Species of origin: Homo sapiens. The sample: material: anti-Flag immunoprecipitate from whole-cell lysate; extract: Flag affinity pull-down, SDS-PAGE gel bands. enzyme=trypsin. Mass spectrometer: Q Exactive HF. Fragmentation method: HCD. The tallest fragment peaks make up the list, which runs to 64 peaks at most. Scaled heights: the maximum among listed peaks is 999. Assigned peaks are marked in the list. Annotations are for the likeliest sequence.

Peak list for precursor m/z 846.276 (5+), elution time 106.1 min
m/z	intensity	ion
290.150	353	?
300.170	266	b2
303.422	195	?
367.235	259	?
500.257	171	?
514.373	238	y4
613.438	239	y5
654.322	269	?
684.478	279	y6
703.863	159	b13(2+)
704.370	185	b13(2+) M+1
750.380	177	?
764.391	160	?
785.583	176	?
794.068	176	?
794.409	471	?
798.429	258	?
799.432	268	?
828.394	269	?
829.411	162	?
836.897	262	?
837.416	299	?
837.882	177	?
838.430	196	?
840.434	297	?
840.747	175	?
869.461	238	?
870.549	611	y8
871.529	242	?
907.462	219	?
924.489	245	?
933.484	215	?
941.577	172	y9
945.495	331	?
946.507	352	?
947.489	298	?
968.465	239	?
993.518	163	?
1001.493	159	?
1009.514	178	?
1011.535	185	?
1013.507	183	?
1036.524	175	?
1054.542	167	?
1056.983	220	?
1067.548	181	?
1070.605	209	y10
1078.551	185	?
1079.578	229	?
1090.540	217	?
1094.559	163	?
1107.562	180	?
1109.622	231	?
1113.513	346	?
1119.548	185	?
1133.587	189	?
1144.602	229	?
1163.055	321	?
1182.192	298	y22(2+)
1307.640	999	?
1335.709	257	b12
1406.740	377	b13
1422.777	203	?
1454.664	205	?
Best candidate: LWVTPGEREPAVAPDFVPFVQLRPLSALAEAGEAVLLLR [90%]
Molecular formula: C197H312N50O53
Intensity explained: 21%
Bonds covered: 10 of 38
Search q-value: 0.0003
Source protein: Uncharacterized protein KIAA2013 (KIAA2013, Q8IYS2)
Protein positions: 107-145
Species: Homo sapiens
Measured neutral mass: 4226.344 Da
Residues whose order the peaks leave open: L1-W2, V3-V12, P14-V17, P18-A29, G32-E33, L36-R39